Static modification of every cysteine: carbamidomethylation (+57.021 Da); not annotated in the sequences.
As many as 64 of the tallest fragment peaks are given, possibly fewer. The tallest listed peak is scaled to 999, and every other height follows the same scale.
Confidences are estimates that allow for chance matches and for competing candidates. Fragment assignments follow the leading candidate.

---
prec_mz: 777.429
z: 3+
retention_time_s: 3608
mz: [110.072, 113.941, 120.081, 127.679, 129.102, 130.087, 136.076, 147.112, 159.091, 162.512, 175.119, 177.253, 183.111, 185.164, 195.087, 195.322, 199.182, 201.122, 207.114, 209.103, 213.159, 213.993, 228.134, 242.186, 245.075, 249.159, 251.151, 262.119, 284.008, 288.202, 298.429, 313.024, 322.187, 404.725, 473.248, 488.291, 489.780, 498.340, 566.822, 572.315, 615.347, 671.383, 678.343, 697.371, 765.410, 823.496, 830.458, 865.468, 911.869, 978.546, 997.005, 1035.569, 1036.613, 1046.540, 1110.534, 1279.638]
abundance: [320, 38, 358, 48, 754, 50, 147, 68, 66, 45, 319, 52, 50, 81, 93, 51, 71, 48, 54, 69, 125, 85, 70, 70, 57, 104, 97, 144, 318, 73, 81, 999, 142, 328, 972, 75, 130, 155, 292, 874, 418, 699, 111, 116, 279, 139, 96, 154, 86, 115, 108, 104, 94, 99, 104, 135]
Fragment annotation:
y_1 +R	175.119
y_4 +PNS	473.248
y_5 +V	572.315
y_6 +V	671.383
y_7²⁺ +H	404.725
y_8 +G	865.468
y_9 +L	978.546
y_9²⁺	489.780
y_12 +ADD	1279.638
b_2 +LK	242.186
GH internal	195.087
AH internal	209.103
NL internal	228.134
HL internal	251.151
FN internal	262.119
LAH internal	322.187
immonium H	110.072
immonium F	120.081
Top hit: LKFNLLAHLADDLGHVVPNSR selected as M+1
Confidence in the match: probable, 90%
Close rivals: none in contention
PTMs: none; Molecular formula: C105H169N31O29; Explained intensity: 47%; Backbone bonds with an ion: 9 of 20; Neutral mass: 2329.265 Da (M+1 peak); Stretches of unproven order: L1-K2, F3-L9, A10-D12, P18-S20

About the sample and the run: Material from Homo sapiens was analysed. Proteins were digested with trypsin. Spectra were acquired by HCD fragmentation.